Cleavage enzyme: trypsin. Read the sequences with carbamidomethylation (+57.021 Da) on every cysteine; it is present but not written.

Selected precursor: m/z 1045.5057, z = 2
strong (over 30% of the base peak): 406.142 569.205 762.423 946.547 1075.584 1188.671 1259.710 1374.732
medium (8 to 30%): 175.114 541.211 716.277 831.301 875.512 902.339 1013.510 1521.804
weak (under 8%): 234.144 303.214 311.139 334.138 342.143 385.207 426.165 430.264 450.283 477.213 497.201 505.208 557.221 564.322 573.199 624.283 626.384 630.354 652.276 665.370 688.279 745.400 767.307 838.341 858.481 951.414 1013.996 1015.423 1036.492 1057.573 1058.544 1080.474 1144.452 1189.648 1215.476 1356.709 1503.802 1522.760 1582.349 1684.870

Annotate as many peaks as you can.
y2 = 303.214, int YF = 311.139, int FDA = 334.138, b3-CH4SO = 342.143, int ALEA = 385.207, b3 = 406.142, int YFD = 426.165, y3 = 450.283, int YFDA = 497.201, b4-CH4SO = 505.208, a4 = 541.211, y4 = 564.322, b4 = 569.205, int M[+15.9949]YFD = 573.199, y11++ = 630.354, b5-CH4SO = 652.276, y5 = 665.370, a5 = 688.279, b5 = 716.277, y6-NH3 = 745.400, y6 = 762.423, b6-CH4SO = 767.307, b6 = 831.301, b7-CH4SO = 838.341, y7-NH3 = 858.481, y7 = 875.512, b7 = 902.339, y8 = 946.547, precursor-CH4SO++ = 1013.510, b8 = 1015.423, precursor-H2O++ = 1036.492, y9-H2O = 1057.573, y9 = 1075.584, b9 = 1144.452, y10 = 1188.671, y11 = 1259.710, y12-H2O = 1356.709, y12 = 1374.732, y13-H2O = 1503.802, y13 = 1521.804, y14 = 1684.870

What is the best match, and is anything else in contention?
[-17.0265]-QFM[+15.9949]YFDALEALPTNFKR (confidence 99%)